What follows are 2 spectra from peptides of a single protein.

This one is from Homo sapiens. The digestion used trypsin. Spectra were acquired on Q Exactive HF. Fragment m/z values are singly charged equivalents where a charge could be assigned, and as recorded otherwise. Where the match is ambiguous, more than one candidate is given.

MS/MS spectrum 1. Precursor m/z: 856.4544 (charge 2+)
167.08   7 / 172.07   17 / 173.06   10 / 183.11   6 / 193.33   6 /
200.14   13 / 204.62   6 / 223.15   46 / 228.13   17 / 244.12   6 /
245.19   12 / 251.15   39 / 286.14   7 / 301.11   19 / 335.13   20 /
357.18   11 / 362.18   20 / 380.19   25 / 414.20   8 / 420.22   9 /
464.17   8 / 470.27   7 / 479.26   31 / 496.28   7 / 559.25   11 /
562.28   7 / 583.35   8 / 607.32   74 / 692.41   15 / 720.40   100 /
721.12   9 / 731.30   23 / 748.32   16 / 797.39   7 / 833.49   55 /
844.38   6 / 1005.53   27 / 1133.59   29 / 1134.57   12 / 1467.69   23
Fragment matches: y2 245.19; b2 251.15; b3 380.19; b4 479.26; b5 607.32; b6 720.40; b7 833.49; b9 1005.53; b10 1133.59; b3-H2O 362.18; a2 223.15; a6 692.41; int. GN 172.07; int. GD 173.06; int. VQ-CO 200.14; int. VQ 228.13; int. LGD 286.14; int. GDQ 301.11; int. YGN 335.13; int. EVQ 357.18; int. LGDQ 414.20; int. GDQY 464.17
Top candidate: HIEVQILGDQYGNIL
Match confidence: 0.99
Other candidates: none

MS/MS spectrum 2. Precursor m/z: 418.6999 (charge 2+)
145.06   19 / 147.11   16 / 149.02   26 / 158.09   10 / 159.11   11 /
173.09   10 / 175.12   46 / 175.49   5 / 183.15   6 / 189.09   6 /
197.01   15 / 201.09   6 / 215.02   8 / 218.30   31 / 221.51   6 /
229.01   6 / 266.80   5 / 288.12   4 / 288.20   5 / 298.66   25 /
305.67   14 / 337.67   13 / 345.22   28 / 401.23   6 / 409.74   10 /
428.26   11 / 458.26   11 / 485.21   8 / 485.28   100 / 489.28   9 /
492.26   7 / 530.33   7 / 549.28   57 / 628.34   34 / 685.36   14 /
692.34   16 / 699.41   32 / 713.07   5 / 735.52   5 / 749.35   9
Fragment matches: y1 175.12; y2 288.20; y3 345.22; y4 492.26; y5 549.28; y6 692.34; y7 749.35; b2 145.06; b3 288.12; y1-NH3 158.09; y4-CH4SO 428.26; y5-CH4SO 485.28; y6-CH4SO 628.34; y6-H2O 2+ 337.67; y7-CH4SO 685.36
Top candidate: SGE(me)GM(ox)GIR
Match confidence: 0.90
Other candidates: none

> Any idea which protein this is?
Pyruvate carboxylase, mitochondrial (PC, P11498).

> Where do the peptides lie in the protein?
HIEVQILGDQYGNIL (244-258), SGEGMGIR (399-406).

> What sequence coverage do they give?
Residue count: 23 covered of 1178 total (2%).